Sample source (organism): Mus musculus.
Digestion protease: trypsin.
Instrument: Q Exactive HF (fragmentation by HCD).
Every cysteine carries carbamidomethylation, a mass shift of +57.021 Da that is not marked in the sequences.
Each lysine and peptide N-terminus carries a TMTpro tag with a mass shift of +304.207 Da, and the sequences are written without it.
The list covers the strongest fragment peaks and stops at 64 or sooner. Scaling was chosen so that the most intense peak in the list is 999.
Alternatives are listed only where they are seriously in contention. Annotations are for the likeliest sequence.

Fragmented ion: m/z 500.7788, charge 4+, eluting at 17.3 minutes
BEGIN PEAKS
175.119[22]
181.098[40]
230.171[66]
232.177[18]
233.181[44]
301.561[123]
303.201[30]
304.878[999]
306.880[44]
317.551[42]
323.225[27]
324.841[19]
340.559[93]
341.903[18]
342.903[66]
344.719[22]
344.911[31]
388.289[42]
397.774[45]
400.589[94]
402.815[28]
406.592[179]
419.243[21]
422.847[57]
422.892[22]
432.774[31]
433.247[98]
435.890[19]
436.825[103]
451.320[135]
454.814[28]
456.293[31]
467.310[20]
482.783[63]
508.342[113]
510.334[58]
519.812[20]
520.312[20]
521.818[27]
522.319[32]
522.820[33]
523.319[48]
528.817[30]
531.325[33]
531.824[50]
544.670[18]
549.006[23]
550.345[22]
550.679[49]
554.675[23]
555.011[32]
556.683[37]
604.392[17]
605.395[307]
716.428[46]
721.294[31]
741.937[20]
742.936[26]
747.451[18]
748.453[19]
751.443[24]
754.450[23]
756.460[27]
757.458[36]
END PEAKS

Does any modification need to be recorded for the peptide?
Yes. Present: phosphorylation on S4 and phosphorylation on T6.

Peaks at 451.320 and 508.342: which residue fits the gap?
The match is glycine (G): gap 57.022, residue mass 57.021.

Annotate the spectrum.
y1 +K = 451.320; y2 +G = 508.342; y3 +P = 605.395; y3++ = 303.201; b2++ +GK = 397.774; b3+++ +R = 317.551; y4-H3PO4++ = 344.719; b3-NH3++ = 467.310; b4-H3PO4++ = 510.334

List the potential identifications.
* GKRS[Phospho]PT[Phospho]PGK: 99%

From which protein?
Microtubule-associated protein 1A (Map1a, Q9QYR6), residues 2600 to 2608.

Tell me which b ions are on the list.
b2 and b3.

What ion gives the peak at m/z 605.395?
The annotation at m/z 605.395 is y3, which stands for the last 3 residues (PGK), charge 1+.

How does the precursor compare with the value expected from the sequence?
The m/z should be 500.7782 in theory, so the error is +1.1 ppm.